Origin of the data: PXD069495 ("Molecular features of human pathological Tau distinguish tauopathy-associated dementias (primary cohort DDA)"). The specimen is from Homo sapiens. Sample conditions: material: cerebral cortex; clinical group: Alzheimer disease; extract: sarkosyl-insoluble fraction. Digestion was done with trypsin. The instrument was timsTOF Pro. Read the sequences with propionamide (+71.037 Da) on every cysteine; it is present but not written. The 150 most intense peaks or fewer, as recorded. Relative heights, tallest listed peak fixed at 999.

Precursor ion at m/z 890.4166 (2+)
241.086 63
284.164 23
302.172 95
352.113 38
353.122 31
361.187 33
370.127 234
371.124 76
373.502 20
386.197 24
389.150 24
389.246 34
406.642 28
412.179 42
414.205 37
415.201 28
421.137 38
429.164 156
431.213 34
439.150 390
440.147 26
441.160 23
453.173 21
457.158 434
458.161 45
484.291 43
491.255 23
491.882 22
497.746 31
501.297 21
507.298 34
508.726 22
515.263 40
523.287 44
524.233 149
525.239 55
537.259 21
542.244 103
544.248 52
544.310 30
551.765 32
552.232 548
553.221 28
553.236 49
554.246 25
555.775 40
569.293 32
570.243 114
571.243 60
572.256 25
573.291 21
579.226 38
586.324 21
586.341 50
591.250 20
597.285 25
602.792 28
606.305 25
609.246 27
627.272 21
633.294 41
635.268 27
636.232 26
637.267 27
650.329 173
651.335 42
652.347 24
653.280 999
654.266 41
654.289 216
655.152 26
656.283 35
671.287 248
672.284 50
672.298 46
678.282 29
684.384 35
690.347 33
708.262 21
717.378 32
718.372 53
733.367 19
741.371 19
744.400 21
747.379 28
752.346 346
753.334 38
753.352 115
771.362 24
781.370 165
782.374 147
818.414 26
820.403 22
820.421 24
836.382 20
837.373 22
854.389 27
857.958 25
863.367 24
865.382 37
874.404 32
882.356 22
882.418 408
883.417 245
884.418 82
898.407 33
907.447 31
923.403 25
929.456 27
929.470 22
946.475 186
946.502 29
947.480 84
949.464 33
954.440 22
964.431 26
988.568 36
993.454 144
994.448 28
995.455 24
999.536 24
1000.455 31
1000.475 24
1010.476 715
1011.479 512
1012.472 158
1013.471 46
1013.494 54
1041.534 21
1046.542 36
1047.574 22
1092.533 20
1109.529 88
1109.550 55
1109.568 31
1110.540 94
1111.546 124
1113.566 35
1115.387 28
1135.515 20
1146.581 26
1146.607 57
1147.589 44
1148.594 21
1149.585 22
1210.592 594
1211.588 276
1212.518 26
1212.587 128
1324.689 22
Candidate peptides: {"(pyro)-QEESITVQTMM(ox)NTLR": 0.98}
Calculated monoisotopic mass: 1778.8179 Da
Mass error: +0.4 ppm
Share of listed intensity explained: 71%
Cleavages seen: 10 of 14
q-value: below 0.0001
Protein: Secernin-1 (SCRN1, Q12765)
Position in protein: 245-259
Taxon: Homo sapiens
Precursor neutral mass: 1778.819 Da
Fragment assignments: 241.086 b2, 302.172 int SIT, 352.113 b3-H2O, 370.127 b3, 389.246 y3, 429.164 a4, 431.213 int ESIT, 439.150 b4-H2O, 457.158 b4, 458.161 b4 isotope, 542.244 a5, 552.232 b5-H2O, 553.221 b5-NH3, 553.236 b5-H2O isotope, 570.243 b5, 571.243 b5 isotope, 597.285 y10-NH3 2+, 633.294 y5-NH3, 650.329 y5, 651.335 y5 isotope, 653.280 b6-H2O, 654.266 b6-NH3, 654.289 b6-H2O isotope, 671.287 b6, 752.346 b7-H2O, 753.334 b7-NH3, 753.352 b7-H2O isotope, 781.370 y6, 782.374 y6 isotope, 818.414 y7-CH4SO, 865.382 y7-NH3, 882.418 y7, 883.417 y7 isotope, 884.418 y7 2nd isotope, 898.407 b8, 946.475 y8-CH4SO, 947.480 y8-CH4SO isotope, 993.454 y8-NH3, 994.448 y8-NH3 isotope, 995.455 y8-NH3 2nd isotope, 1010.476 y8, 1011.479 y8 isotope, 1092.533 y9-NH3, 1109.550 y9, 1210.592 y10, 1211.588 y10 isotope, 1212.587 y10 2nd isotope